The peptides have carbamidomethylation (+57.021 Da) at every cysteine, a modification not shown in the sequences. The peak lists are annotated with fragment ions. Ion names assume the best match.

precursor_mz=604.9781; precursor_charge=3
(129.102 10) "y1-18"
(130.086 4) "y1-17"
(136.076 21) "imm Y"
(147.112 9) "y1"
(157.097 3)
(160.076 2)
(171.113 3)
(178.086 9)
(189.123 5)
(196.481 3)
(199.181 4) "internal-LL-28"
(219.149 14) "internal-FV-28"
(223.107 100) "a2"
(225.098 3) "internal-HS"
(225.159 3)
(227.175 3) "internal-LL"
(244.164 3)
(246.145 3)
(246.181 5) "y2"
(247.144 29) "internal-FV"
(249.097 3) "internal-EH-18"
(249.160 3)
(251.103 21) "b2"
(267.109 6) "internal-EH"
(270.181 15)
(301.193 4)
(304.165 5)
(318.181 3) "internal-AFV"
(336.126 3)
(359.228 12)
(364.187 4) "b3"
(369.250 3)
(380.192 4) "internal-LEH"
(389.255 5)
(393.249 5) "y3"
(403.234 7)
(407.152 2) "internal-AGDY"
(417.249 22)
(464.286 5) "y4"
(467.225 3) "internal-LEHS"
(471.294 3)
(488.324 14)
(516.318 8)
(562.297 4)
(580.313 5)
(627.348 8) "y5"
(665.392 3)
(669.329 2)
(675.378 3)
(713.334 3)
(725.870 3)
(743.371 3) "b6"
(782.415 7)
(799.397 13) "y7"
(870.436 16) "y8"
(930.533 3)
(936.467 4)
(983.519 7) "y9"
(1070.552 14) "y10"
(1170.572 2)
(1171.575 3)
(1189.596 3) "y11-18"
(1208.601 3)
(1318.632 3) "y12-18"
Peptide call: SYLLEHSIAGDYAFVK (confident)
PTMs: none
Calculated mass: 1811.9094 Da
Error: +1.7 ppm
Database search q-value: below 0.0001
Protein: Succinyl-CoA:3-ketoacid-coenzyme A transferase (SMACR_05910, A0A8S8ZW97)
Protein positions: 193-208
Organism: Sordaria macrospora
Residues the ladder does not order: S1-Y2, L4-H6, G10-D11

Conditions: Material from Sordaria macrospora was analysed. The sample: strain: R19027 (wild type); genotype: wild type; genome: PRJNA391581; material: mycelium; time: 7 days; medium: BMM liquid medium; method: trypsin digestion, pH 8. Protease: trypsin.